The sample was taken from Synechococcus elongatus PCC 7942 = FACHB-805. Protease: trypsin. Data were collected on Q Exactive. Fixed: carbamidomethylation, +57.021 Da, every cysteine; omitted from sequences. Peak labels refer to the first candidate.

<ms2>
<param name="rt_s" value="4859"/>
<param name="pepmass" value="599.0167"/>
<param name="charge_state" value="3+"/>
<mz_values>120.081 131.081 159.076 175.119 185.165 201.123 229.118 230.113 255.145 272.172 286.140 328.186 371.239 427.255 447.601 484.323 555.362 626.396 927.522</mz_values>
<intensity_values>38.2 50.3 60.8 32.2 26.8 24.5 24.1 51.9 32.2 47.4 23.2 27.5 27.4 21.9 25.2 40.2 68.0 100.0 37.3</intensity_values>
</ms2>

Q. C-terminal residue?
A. Residue: arginine (R).

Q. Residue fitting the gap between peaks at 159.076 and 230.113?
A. Taking the difference yields 71.037, in agreement with alanine (A), residue mass 71.037.

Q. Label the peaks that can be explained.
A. y1 (175.119) | y2 (272.172) | y3 (371.239) | y4 (484.323) | y5 (555.362) | y6 (626.396) | y9 (927.522) | b2 (159.076) | b3 (230.113) | y2-NH3 (255.145) | a2 (131.081) | DI-CO internal (201.123) | DI internal (229.118) | AVD internal (286.140) | VDI internal (328.186) | VDIV internal (427.255)

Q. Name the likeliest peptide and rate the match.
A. SAAVDIVVIDSVAALVPR
Estimated confidence: almost certain

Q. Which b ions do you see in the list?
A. b2 and b3.

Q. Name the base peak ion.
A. Identity of m/z 626.396: y6 - the last 6 residues (AALVPR), charge 1+.

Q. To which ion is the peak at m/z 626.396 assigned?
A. Peak m/z 626.396 -> y6: the last 6 residues (AALVPR), charge 1+.

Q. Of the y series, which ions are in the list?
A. y1, y2, y3, y4, y5, y6 and y9.